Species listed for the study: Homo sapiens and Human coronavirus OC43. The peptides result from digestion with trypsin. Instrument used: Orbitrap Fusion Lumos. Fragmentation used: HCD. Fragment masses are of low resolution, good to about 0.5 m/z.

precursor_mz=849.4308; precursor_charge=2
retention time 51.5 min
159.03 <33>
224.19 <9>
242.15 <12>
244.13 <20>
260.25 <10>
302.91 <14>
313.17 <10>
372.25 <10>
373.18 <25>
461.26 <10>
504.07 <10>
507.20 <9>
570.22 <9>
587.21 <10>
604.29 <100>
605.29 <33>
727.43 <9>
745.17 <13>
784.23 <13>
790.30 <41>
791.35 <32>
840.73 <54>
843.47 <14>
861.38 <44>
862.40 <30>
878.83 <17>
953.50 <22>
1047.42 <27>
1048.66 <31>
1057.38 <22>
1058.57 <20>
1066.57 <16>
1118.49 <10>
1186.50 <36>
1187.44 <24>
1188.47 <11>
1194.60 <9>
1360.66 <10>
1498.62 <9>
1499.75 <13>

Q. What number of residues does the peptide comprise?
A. The peptide is 14 residues long.

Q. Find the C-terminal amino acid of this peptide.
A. K = lysine.

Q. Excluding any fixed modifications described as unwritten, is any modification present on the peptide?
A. No, none.

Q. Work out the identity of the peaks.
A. 242.15 y2-H2O | 244.13 b2 | 260.25 y2 | 373.18 b3 | 461.26 y4 | 504.07 b4 | 604.29 a5 | 727.43 b6-H2O | 745.17 b6 | 840.73 precursor-H2O++ | 953.50 y8 | 1066.57 y9 | 1194.60 y10

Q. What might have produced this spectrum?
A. DQEMQLIHEISNLK (secure)

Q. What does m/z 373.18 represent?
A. The ion at m/z 373.18 is b3, corresponding to the first 3 residues (DQE), charge 1+.

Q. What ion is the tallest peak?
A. m/z 604.29 represents a5, namely the first 5 residues (DQEMQ), charge 1+, minus CO.